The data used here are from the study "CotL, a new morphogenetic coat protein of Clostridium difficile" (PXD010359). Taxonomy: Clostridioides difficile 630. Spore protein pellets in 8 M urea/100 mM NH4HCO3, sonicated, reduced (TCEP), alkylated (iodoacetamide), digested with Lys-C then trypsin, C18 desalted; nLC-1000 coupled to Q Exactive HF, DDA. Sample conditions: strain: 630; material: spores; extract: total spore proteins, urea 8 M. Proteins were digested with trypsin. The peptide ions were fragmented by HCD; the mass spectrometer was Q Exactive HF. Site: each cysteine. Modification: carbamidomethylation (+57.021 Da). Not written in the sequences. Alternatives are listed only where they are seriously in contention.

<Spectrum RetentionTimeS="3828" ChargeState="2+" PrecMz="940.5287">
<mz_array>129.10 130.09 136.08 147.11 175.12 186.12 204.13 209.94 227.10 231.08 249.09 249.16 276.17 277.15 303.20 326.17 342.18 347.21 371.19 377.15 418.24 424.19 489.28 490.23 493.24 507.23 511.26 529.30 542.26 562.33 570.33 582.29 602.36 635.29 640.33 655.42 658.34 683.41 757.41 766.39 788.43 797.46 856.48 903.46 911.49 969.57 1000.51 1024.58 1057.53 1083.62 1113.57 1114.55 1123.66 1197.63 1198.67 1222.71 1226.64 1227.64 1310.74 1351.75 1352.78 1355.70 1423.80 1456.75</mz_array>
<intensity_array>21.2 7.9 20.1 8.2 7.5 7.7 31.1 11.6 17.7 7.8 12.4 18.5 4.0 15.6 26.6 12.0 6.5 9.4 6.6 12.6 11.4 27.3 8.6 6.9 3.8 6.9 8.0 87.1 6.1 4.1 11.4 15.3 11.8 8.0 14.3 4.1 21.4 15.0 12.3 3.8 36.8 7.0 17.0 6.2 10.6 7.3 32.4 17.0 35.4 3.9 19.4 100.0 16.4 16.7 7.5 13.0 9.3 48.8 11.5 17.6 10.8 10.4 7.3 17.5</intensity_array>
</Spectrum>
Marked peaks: y1-18 = 129.10; y1-17 = 130.09; y1 = 147.11; y2-18 = 186.12; y2 = 204.13; y3 = 303.20; internal VEP = 326.17; internal INN = 342.18; internal QEL = 371.19; y5 = 529.30; b10^2 = 562.33; b5 = 570.33; y6-18 = 640.33; a6 = 655.42; y6 = 658.34; b6 = 683.41; y7 = 757.41; b7 = 797.46; y8 = 856.48; b8 = 911.49; y9 = 969.57; b9 = 1024.58; y10 = 1083.62; b10 = 1123.66; y11 = 1197.63; b11 = 1222.71; y12 = 1310.74; b12 = 1351.75; y13 = 1423.80
Interpretation: KAQELINNIVVEPEVGK
Confidence: near certain, 99%
Modifications: none
Chemical formula: C83H142N22O27
Precursor error: +0.7 ppm
Explained intensity: 43%
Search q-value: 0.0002
Taxon: Clostridioides difficile
Measured neutral mass: 1879.043 Da
Stretches of unproven order: K1-E4, P13-E14